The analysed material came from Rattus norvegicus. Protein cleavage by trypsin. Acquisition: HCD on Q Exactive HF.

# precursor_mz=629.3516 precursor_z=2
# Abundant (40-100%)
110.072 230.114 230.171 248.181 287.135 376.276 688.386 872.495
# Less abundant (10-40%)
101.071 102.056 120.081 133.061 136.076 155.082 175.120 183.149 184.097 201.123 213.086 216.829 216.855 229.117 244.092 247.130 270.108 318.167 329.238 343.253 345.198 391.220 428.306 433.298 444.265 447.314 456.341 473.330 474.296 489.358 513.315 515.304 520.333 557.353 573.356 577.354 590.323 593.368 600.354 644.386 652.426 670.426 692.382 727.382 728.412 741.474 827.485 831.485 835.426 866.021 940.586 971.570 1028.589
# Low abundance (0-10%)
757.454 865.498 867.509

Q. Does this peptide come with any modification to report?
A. Yes, the following: a TMT 6/10/11-plex tag on the N-terminus.

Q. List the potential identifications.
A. (tmt)-VVESLDVGPN
Reliability: very strong, 99%

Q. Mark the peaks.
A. 102.056 (Imm-E); 133.061 (y1); 213.086 (y2-NH3); 230.114 (y2); 230.171 (whole tag); 270.108 (y3-NH3); 287.135 (y3); 329.238 (b1); 428.306 (b2); 557.353 (b3); 644.386 (b4); 757.454 (b5); 872.495 (b6); 971.570 (b7); 1028.589 (b8)

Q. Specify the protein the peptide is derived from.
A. Collagen alpha-3(VI) chain (Col6a3, A0A8I6AHL9), residues 1052 to 1061 (not unique: other genes encoding it, 1).